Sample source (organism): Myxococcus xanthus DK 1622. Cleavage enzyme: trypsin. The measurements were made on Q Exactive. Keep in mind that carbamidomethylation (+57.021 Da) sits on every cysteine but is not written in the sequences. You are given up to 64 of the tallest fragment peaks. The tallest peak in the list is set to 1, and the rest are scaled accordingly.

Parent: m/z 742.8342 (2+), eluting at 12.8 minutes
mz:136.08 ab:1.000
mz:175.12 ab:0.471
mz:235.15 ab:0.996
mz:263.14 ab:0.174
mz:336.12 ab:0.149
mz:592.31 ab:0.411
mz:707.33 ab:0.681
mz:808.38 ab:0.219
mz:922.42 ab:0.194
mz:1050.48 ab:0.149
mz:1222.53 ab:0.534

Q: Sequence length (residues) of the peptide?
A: Number of residues: 14.

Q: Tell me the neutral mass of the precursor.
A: 1483.654 Da [(m/z − 1.00728) × 2].

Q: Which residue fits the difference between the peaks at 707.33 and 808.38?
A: With a residue mass of 101.05, threonine (T) matches the gap of 101.05.

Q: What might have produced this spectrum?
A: VYGDQNTDGSSSVR
ID confidence: 0.99

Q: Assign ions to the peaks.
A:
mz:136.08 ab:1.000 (imm Y)
mz:175.12 ab:0.471 (y1)
mz:235.15 ab:0.996 (a2)
mz:263.14 ab:0.174 (b2)
mz:336.12 ab:0.149 (internal YGD)
mz:592.31 ab:0.411 (y6)
mz:707.33 ab:0.681 (y7)
mz:808.38 ab:0.219 (y8)
mz:922.42 ab:0.194 (y9)
mz:1050.48 ab:0.149 (y10)
mz:1222.53 ab:0.534 (y12)

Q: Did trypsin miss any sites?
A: None present.

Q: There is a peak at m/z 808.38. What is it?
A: m/z 808.38 represents y8, namely the last 8 residues (TDGSSSVR), charge 1+.